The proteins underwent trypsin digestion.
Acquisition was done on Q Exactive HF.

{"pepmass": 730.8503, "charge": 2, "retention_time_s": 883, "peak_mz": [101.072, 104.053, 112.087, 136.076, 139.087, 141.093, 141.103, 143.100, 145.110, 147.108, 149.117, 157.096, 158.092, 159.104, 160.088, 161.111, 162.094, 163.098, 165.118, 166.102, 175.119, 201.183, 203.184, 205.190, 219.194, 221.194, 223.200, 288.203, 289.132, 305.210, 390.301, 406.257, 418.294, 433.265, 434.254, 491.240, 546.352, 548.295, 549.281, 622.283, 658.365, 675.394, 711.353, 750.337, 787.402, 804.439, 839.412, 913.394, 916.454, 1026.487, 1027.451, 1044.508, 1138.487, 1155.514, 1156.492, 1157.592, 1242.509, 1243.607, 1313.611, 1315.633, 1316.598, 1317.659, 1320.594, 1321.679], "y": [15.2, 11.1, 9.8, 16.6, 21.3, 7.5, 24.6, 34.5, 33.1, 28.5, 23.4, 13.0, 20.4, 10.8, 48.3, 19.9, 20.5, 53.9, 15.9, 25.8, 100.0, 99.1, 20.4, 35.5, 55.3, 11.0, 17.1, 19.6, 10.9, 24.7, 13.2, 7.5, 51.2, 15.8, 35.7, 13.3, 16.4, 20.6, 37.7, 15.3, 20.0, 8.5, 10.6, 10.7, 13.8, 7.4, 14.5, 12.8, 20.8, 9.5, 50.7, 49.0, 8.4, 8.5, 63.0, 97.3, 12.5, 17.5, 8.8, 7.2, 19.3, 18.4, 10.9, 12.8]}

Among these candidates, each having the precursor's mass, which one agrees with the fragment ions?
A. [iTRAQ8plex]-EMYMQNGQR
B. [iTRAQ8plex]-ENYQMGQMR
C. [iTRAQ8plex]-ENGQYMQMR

Answer: B

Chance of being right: 0.99
Ion assignments: 101.072 (imm Q), 104.053 (imm M), 112.087 (imm R-NH3), 136.076 (imm Y), 158.092 (y1-NH3), 175.119 (y1), 289.132 (y2-NH3), 305.210 (intact tag), 406.257 (a1), 434.254 (b1), 491.240 (y4), 548.295 (b2), 622.283 (y5), 711.353 (b3), 750.337 (y6), 839.412 (b4), 913.394 (y7), 1027.451 (y8)
Likely co-fragmented peptide: [iTRAQ8plex]-LQEENQQLR (2+), giving 288.203 (y2), 546.352 (b2), 658.365 (y5), 675.394 (b3), 787.402 (y6), 804.439 (b4), 1044.508 (y8)